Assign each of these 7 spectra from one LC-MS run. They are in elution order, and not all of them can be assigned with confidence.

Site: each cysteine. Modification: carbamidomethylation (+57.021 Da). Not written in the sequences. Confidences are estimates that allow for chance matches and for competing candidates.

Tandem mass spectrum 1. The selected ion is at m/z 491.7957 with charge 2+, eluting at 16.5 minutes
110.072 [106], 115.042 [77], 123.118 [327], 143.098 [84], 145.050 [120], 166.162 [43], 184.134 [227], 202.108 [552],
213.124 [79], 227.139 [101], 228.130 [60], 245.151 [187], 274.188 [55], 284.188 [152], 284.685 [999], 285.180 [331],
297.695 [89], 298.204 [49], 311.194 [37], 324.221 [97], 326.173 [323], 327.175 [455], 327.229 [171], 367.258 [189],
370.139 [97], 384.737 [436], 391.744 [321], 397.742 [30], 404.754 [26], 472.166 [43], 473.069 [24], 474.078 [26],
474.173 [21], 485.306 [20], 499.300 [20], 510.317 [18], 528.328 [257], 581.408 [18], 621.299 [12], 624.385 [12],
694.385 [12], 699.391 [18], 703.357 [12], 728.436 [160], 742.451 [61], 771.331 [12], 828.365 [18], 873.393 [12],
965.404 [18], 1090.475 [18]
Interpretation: no reliable match

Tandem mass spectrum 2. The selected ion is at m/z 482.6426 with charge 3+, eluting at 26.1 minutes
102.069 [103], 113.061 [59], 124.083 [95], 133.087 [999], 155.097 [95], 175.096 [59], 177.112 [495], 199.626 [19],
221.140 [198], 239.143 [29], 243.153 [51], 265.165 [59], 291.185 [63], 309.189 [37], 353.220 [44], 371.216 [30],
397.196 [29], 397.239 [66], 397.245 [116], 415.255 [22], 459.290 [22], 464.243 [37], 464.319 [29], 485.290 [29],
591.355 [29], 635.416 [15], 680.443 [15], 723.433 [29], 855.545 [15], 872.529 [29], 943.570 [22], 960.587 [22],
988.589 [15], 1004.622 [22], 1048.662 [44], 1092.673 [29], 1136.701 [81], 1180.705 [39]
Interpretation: no confident match

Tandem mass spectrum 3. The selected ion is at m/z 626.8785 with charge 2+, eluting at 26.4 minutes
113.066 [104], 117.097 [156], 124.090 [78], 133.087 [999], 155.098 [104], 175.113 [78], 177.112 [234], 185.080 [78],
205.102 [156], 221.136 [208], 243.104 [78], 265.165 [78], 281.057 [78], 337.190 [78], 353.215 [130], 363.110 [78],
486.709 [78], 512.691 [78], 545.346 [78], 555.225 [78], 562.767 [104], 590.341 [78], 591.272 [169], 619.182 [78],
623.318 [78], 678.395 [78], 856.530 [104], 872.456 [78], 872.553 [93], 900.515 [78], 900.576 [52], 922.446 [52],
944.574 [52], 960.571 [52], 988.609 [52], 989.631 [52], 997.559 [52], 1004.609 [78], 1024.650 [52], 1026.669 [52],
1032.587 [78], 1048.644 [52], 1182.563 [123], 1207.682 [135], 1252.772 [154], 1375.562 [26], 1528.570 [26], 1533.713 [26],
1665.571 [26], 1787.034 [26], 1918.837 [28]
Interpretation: no confident match

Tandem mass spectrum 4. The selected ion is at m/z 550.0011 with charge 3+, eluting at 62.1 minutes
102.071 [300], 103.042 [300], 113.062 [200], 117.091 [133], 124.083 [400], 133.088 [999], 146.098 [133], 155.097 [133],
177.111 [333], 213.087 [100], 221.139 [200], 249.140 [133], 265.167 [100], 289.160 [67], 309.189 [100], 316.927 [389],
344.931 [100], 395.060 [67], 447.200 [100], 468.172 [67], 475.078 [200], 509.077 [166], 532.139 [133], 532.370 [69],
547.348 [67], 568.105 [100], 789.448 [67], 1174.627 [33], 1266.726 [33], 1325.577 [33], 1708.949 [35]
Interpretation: not identified

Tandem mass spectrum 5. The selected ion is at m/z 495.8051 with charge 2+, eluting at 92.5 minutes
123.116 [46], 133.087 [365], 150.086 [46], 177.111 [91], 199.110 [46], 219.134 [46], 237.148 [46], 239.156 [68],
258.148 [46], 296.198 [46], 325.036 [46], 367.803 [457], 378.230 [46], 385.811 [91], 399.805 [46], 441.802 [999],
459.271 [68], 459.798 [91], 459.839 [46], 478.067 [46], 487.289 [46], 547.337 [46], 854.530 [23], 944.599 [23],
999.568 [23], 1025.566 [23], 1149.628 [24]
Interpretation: not identified

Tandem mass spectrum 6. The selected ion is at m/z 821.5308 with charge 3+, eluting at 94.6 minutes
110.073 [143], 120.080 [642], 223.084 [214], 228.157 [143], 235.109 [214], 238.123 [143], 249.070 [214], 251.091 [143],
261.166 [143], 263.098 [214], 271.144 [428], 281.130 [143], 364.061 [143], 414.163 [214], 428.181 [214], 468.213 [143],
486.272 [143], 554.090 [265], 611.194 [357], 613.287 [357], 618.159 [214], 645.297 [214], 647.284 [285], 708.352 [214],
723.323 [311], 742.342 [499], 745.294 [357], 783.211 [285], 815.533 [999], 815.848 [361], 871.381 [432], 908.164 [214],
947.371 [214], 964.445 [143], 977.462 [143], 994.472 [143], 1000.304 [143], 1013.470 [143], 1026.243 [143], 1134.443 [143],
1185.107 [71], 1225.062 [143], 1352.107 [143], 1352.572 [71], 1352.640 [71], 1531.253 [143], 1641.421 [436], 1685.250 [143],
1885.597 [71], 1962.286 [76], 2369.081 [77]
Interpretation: no reliable match

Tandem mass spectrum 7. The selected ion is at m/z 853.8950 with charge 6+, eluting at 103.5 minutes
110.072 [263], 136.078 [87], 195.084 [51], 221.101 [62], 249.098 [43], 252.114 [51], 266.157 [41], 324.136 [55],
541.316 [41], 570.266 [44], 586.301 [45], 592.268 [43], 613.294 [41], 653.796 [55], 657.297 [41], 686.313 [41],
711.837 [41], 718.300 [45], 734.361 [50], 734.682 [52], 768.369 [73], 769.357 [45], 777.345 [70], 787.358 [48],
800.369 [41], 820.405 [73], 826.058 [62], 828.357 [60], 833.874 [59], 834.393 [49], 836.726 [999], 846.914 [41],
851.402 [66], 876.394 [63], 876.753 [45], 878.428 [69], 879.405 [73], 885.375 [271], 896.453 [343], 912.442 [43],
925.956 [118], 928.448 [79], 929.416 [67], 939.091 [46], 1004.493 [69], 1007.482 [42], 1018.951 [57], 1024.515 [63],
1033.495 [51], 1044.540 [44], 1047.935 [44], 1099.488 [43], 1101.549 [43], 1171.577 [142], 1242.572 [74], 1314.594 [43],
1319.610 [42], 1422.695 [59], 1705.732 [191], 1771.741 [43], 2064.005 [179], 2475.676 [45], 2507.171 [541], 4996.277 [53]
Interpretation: no confident match

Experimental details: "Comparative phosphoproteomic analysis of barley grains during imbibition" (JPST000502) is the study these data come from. Conditions of this sample: organism: Hordeum vulgare; strain: Golden Promise; material: embryo; extract: phosphopeptide enrichment (HAMMOC, titania). Proteolysis was carried out with trypsin. Run on TripleTOF 5600.